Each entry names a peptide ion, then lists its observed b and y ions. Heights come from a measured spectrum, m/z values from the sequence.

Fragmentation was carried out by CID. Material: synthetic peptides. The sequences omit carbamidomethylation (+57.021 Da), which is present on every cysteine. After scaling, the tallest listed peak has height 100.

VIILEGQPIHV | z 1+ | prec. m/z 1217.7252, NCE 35
368.229[1] [y3]
439.328[3] [b4]
465.282[36] [y4]
568.370[6] [b5]
593.341[1] [y5]
625.392[3] [b6]
650.362[23] [y6]
753.451[16] [b7]
779.405[8] [y7]
850.503[8] [b8]
892.489[17] [y8]
963.587[14] [b9]
1005.573[13] [y9]
1100.646[100] [b10]
1118.657[23] [y10]

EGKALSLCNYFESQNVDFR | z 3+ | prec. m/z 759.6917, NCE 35
219.111[1] [y3++]
250.147[2] [b5++]
268.645[1] [y4++]
315.166[6] [b3]
322.187[85] [y2]
325.666[2] [y5++]
386.203[4] [b4]
430.221[3] [b8++]
433.212[15] [y7++]
437.214[71] [y3]
487.242[6] [b9++]
497.733[9] [y8++]
499.287[27] [b5]
536.283[38] [y4]
568.774[27] [b10++]
571.267[27] [y9++]
586.320[14] [b6]
642.308[16] [b11++]
650.326[85] [y5]
652.799[20] [y10++]
699.404[20] [b7]
706.829[44] [b12++]
709.820[18] [y11++]
778.384[30] [y6]
789.836[14] [y12++]
814.375[11] [b14++]
846.378[21] [y13++]
859.434[15] [b8]
865.416[100] [y7]
889.894[30] [y14++]
920.930[59] [b16++]
946.436[8] [y15++]
973.477[18] [b9]
994.459[87] [y8]
1051.978[11] [b18++]
1074.513[3] [y18++]
1136.541[13] [b10]
1141.527[62] [y9]
1283.609[7] [b11]
1304.591[5] [y10]
1412.651[7] [b12]
1418.634[4] [y11]
1499.683[3] [b13]

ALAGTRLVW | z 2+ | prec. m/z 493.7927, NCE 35
185.128[15] [b2]
205.097[51] [y1]
256.166[6] [b3]
285.672[1] [b6++]
287.179[1] [y4++]
304.166[15] [y2]
313.187[1] [b4]
337.703[1] [y5++]
342.214[1] [b7++]
366.214[1] [y6++]
391.748[10] [b8++]
401.732[20] [y7++]
414.235[3] [b5]
417.250[1] [y3]
458.274[3] [y8++]
570.336[3] [b6]
573.351[3] [y4]
674.398[4] [y5]
683.420[19] [b7]
731.420[18] [y6]
782.488[100] [b8]
802.457[42] [y7]
915.541[1] [y8]

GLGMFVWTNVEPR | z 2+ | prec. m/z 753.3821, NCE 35
228.134[2] [b3]
272.172[29] [y2]
358.190[1] [y6++]
359.175[3] [b4]
401.214[28] [y3]
451.230[2] [y7++]
500.283[7] [y4]
506.243[12] [b5]
574.298[2] [y9++]
605.312[33] [b6]
614.326[25] [y5]
639.819[3] [y10++]
668.329[6] [y11++]
715.373[43] [y6]
791.391[16] [b7]
892.439[10] [b8]
901.453[100] [y7]
1000.521[46] [y8]
1006.482[4] [b9]
1105.550[24] [b10]
1147.589[34] [y9]
1234.593[36] [b11]
1278.630[1] [y10]
1331.645[1] [b12]
1335.651[2] [y11]
1448.735[1] [y12]

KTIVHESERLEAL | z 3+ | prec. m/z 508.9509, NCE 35
203.139[6] [y2]
221.655[1] [b4++]
230.150[1] [b2]
290.184[4] [b5++]
332.182[3] [y3]
343.234[1] [b3]
354.706[8] [b6++]
398.222[3] [b7++]
409.224[2] [y7++]
445.266[2] [y4]
462.743[1] [b8++]
473.746[4] [y8++]
542.275[9] [y9++]
579.361[7] [b5]
591.809[6] [y10++]
597.336[8] [b10++]
601.367[3] [y5]
648.351[16] [y11++]
661.857[20] [b11++]
697.375[48] [b12++]
698.875[100] [y12++]
708.404[1] [b6]
730.409[4] [y6]
795.436[1] [b7]
817.441[15] [y7]
946.484[8] [y8]
1083.543[1] [y9]
1182.611[1] [y10]

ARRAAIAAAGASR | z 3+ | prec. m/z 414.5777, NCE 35
167.098[1] [y3++]
175.119[20] [y1]
192.627[16] [b3++]
228.146[14] [b2]
231.127[3] [y5++]
262.151[7] [y2]
263.664[18] [b5++]
266.646[1] [y6++]
302.164[1] [y7++]
320.206[23] [b6++]
333.188[28] [y3]
355.725[42] [b7++]
358.706[1] [y8++]
384.247[6] [b3]
390.210[100] [y4]
391.243[56] [b8++]
394.225[4] [y9++]
426.762[13] [b9++]
455.272[53] [b10++]
455.284[53] [b4]
461.247[90] [y5]
490.791[88] [b11++]
507.794[20] [y11++]
526.321[7] [b5]
532.284[66] [y6]
534.307[40] [b12++]
603.321[51] [y7]
639.405[3] [b6]
710.442[2] [b7]
716.405[7] [y8]
781.479[1] [b8]
787.442[5] [y9]
858.479[5] [y10]
909.538[1] [b10]

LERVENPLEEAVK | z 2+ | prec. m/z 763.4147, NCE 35
243.134[3] [b2]
246.181[10] [y2]
317.218[16] [y3]
371.198[2] [b6++]
393.224[1] [y7++]
399.235[10] [b3]
419.725[15] [b7++]
446.261[27] [y4]
450.245[1] [y8++]
476.267[14] [b8++]
498.303[6] [b4]
540.788[54] [b9++]
575.304[14] [y5]
605.309[100] [b10++]
627.346[59] [b5]
640.828[66] [b11++]
642.351[67] [y11++]
688.388[4] [y6]
690.362[11] [b12++]
706.873[3] [y12++]
741.389[70] [b6]
785.440[31] [y7]
838.442[5] [b7]
899.483[39] [y8]
951.526[52] [b8]
1028.526[6] [y9]
1080.568[76] [b9]
1127.594[17] [y10]
1209.611[55] [b10]
1280.648[83] [b11]
1283.695[1] [y11]
1379.717[83] [b12]
1412.738[1] [y12]

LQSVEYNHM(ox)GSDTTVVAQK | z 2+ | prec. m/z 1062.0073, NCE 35
329.182[8] [b3]
346.208[37] [y3]
428.250[3] [b4]
445.277[31] [y4]
557.293[7] [b5]
702.333[12] [y13++]
746.441[81] [y7]
783.865[16] [y14++]
790.338[7] [b14++]
834.399[11] [b7]
839.872[24] [b15++]
848.386[35] [y15++]
861.468[39] [y8]
889.407[42] [b16++]
897.920[33] [y16++]
941.436[66] [y17++]
971.458[40] [b8]
988.955[19] [b18++]
1005.465[100] [y18++]
1005.521[100] [y10]
1118.494[35] [b9]
1152.557[48] [y11]
1175.515[12] [b10]
1262.547[14] [b11]
1289.615[56] [y12]
1377.574[68] [b12]
1403.658[55] [y13]
1478.622[19] [b13]
1881.865[6] [y17]